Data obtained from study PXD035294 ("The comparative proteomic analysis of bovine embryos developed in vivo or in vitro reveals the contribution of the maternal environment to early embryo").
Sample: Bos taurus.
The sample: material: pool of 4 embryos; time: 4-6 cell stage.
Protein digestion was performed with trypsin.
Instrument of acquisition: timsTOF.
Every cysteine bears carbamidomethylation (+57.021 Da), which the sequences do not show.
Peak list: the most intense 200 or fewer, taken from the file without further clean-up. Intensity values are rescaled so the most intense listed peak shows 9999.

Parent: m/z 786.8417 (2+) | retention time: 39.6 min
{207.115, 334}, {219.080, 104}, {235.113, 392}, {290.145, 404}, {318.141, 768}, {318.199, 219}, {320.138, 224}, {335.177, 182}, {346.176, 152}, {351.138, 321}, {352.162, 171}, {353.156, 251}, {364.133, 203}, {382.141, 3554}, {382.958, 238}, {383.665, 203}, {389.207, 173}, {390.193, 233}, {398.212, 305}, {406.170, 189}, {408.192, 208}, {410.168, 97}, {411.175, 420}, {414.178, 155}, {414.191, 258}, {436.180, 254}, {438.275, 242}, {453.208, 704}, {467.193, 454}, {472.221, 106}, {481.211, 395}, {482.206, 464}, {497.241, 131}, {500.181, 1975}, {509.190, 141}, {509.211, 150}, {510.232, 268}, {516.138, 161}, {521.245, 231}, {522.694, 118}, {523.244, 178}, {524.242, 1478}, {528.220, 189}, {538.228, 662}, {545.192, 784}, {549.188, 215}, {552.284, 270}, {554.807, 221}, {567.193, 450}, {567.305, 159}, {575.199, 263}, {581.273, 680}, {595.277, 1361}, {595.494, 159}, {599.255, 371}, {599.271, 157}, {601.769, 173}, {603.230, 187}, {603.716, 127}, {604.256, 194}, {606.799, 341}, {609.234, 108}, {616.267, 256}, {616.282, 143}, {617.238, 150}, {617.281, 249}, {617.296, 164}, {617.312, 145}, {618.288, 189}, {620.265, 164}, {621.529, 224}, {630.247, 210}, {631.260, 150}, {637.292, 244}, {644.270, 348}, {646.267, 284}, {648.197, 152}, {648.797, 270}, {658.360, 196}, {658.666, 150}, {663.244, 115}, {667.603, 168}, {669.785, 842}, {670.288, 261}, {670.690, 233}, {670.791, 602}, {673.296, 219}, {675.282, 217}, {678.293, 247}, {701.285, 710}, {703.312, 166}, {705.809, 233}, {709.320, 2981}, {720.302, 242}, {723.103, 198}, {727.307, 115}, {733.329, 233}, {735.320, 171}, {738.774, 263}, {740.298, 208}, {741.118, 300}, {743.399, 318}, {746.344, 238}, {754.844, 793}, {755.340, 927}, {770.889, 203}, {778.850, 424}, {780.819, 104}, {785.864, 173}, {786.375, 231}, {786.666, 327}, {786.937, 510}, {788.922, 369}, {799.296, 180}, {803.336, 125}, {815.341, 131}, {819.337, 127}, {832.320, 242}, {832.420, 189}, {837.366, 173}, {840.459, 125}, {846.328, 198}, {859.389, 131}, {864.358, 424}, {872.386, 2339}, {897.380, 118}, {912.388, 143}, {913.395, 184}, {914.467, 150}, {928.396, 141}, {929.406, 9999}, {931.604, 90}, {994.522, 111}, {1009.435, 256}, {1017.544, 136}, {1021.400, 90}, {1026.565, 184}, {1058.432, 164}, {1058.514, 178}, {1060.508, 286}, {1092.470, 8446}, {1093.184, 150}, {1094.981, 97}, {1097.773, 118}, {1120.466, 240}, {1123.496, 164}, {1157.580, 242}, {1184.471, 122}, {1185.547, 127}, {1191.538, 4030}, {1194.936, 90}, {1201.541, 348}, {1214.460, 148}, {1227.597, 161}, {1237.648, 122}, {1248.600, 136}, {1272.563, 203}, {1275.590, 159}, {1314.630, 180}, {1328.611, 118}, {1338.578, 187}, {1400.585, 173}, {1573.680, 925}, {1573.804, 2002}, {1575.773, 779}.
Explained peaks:
929.406,y8+
1092.470,y9+
1191.538,y10+
382.141,b3+
709.320,y6+
872.386,y7+
524.242,y4+
595.277,y5+
755.340,precursor-CH4SO++ 13C
669.785,y11++
754.844,precursor-CH4SO++
318.141,b3-CH4SO+
701.285,b6+
453.208,y3+
538.228,y9-NH3++
467.193,int. M[Oxidation]VYG
864.358,b7+
290.145,y2+
481.211,b4+
644.270,b5+
207.115,a2+
670.288,y11++ 13C
436.180,y3-NH3+
637.292,b6-CH4SO+
1120.466,b10+
673.296,a6+
364.133,b3-H2O+
406.170,int. GYNA
1338.578,y11+
912.388,y8-NH3+
219.080,int. AM[Oxidation]
Putative peptide: YAM[Oxidation]VYGYNAAYDR [almost certain]
Elemental formula: C71H97N17O22S
Matched intensity: 57%
Bonds covered: 10 of 12
From protein: Matrix Gla protein (MGP, P07507)
Location: 82-94
Residues whose order the peaks leave open: Y1-A2, D12-R13